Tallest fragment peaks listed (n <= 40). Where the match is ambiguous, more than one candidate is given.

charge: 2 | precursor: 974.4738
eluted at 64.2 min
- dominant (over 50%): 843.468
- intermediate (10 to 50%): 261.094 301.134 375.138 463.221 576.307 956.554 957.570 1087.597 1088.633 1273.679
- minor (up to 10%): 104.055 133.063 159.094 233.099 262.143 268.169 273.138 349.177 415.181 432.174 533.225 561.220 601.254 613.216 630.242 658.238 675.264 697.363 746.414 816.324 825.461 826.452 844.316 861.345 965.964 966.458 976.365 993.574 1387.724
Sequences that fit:
- MENWNWMLPGLINSDK (confidence 0.99)
PTMs: none; Calculated monoisotopic mass: 1946.9019 Da; Backbone bonds with an ion: 12 of 15; Order not shown by the fragments: M1-E2, G10-L11, D15-K16
Annotation: 843.468 y8; 956.554 y9; 1087.597 y10; 375.138 b3; 463.221 y4; 301.134 internal-NW; 1273.679 y11; 261.094 b2; 576.307 y5; 533.225 a4; 273.138 internal-NW-28; 1387.724 y12; 658.238 b5-17; 861.345 b6; 561.220 b4; 349.177 y3; 844.316 b6-17; 675.264 b5; 746.414 y7; 233.099 a2; 104.055 imm. M; 159.094 imm. W; 415.181 internal-NWN; 966.458 precursor-17^2 M+1; 825.461 y8-18; 432.174 internal-NWM; 262.143 y2; 268.169 internal-LPG; 965.964 precursor-17^2

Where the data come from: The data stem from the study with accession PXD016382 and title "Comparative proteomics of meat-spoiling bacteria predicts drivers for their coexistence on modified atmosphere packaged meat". Enzyme: trypsin. Mass spectrometer Q Exactive HF-X, fragmentation HCD.